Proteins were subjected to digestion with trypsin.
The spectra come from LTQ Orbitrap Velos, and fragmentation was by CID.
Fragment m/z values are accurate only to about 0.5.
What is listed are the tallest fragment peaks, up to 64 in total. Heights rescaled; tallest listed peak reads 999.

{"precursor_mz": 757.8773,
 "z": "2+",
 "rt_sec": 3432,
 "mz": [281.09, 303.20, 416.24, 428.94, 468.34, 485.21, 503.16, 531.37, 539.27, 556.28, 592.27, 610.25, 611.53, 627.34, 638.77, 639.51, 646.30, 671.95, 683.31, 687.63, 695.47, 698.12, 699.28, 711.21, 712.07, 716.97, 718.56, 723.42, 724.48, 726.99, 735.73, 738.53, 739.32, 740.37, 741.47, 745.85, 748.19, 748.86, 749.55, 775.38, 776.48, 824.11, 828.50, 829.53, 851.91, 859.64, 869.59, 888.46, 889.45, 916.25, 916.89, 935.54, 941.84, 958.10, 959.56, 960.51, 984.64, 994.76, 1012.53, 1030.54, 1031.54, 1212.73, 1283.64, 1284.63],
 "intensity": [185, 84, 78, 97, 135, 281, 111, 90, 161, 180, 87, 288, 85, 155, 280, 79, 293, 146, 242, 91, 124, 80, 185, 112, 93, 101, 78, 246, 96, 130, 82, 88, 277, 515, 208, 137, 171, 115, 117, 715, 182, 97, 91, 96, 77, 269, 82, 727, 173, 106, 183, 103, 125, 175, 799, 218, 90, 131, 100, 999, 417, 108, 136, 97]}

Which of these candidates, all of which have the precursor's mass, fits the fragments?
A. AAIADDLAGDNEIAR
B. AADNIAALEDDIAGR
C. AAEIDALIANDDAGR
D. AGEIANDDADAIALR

The peptide is AADNIAALEDDIAGR (B). The number of matched b and y ions is 3 for A, 16 for B, 5 for C and 2 for D.

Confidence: confident
Interpreted peaks: 303.20 = y3, 416.24 = y4, 531.37 = y5, 646.30 = y6, 775.38 = y7, 888.46 = y8, 959.56 = y9, 1030.54 = y10, 485.21 = b5, 556.28 = b6, 627.34 = b7, 740.37 = b8, 869.59 = b9, 1212.73 = b12, 1283.64 = b13, 1012.53 = y10-H2O, 539.27 = b6-NH3, 610.25 = b7-NH3, 723.42 = b8-NH3, 748.86 = prec-H2O++, 724.48 = b8-NH3 iso1, 741.47 = b8 iso1, 776.48 = y7 iso1, 889.45 = y8 iso1, 960.51 = y9 iso1, 1031.54 = y10 iso1, 1284.63 = b13 iso1